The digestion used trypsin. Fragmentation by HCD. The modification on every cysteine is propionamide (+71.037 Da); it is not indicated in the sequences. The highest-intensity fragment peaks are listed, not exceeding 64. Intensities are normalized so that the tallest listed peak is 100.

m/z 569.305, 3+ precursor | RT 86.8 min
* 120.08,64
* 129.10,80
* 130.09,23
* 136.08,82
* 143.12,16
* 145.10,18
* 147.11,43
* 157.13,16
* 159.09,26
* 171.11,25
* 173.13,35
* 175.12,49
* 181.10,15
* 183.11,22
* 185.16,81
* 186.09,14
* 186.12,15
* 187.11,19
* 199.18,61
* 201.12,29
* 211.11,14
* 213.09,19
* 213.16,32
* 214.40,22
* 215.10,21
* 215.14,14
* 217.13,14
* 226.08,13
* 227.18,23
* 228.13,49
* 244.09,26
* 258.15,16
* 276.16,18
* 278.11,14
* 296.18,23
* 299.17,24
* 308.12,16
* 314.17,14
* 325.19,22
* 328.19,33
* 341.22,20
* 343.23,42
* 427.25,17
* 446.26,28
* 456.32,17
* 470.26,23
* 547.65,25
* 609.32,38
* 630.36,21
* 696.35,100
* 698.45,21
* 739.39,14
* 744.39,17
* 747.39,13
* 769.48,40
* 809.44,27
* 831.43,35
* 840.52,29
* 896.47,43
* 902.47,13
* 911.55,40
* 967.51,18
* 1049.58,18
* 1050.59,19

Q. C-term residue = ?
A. Lysine, i.e. K.

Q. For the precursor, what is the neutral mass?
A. It comes to 1704.893 Da, via (m/z − 1.00728) × 3.

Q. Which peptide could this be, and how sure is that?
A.
1. IINEPTAASLSYGLEK, near certain

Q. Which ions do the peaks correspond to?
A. y6 at 696.35; imm Y at 136.08; y1-H2O at 129.10; a2 at 199.18; y1 at 147.11; y8 at 896.47; y5 at 609.32; y4 at 446.26; y7 at 809.44; y1-NH3 at 130.09; b2 at 227.18; b4 at 470.26; b3 at 341.22; y9 at 967.51; y2 at 276.16; internal SYG at 308.12; y2-H2O at 258.15; b7 at 739.39

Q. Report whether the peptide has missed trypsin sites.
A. The peptide contains none.

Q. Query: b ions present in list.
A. b2, b3, b4 and b7.